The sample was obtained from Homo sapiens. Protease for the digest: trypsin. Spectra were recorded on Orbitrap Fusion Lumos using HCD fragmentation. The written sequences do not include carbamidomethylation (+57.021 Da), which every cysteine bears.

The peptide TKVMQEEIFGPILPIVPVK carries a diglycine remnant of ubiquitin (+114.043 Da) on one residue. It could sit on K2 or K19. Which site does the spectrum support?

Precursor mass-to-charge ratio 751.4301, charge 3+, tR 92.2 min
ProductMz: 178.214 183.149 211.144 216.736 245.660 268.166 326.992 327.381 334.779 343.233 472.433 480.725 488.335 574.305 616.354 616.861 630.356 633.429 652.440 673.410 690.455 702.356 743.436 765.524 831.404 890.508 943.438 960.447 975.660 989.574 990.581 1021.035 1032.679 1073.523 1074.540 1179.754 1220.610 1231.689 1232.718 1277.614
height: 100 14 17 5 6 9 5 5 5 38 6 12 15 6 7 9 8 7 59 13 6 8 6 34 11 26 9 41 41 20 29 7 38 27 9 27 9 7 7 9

When tested against y6 at 652.440, b7 at 960.447 and y9 at 975.660, the placement at K2 holds and the placement at K19 does not. K2 is the site: TK[GG]VMQEEIFGPILPIVPVK.

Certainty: very strong, 99%
Ion assignments: 183.15 PI-28 internal | 211.14 PI internal | 268.17 GPI internal | 343.23 y3 | 480.73 b7^2 | 488.34 y9^2 | 574.31 b4 | 652.44 y6 | 702.36 b5 | 765.52 y7 | 831.40 b6 | 960.45 b7 | 975.66 y9 | 1032.68 y10 | 1073.52 b8 | 1179.75 y11 | 1220.61 b9 | 1277.61 b10